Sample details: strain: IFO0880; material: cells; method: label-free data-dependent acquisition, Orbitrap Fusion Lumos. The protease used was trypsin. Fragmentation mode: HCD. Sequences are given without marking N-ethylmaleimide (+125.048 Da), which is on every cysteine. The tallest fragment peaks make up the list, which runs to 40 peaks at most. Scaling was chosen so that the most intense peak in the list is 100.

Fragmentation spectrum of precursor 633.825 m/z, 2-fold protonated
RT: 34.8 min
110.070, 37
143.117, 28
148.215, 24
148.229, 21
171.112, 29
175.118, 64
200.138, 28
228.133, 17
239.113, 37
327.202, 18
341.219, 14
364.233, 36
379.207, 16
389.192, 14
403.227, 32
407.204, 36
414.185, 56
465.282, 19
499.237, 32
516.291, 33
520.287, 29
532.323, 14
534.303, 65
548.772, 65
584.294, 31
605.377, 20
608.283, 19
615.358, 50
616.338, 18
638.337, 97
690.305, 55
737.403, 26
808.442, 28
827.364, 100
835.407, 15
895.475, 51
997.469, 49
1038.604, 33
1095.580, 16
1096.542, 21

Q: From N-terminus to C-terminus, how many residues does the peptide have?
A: It contains 12 residues.

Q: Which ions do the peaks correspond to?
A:
827.36 → y7
548.77 → y10 2+
175.12 → y1
414.19 → y7 2+
690.31 → y6
997.47 → y9
110.07 → immonium H
403.23 → y3
499.24 → y9 2+
584.29 → y11 2+
171.11 → b2
143.12 → a2
1096.54 → y10
327.20 → b4
228.13 → internal AVG
341.22 → internal AVGI

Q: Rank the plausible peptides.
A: VAVGIHGDDIDR
Assignment confidence: 99%
Close rivals: none found

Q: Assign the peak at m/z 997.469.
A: The annotation at m/z 997.469 is y9, which stands for the last 9 residues (GIHGDDIDR), charge 1+.

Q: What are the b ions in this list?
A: b2 and b4.

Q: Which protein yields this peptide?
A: Ribonucleoside-diphosphate reductase (Rt10032_c14g5229, A0A511KLG3, Rhodotorula toruloides), residues 180 to 191; it is shared, with other genes numbering 2.

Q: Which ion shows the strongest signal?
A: m/z 827.364 = y7; the last 7 residues (HGDDIDR), charge 1+.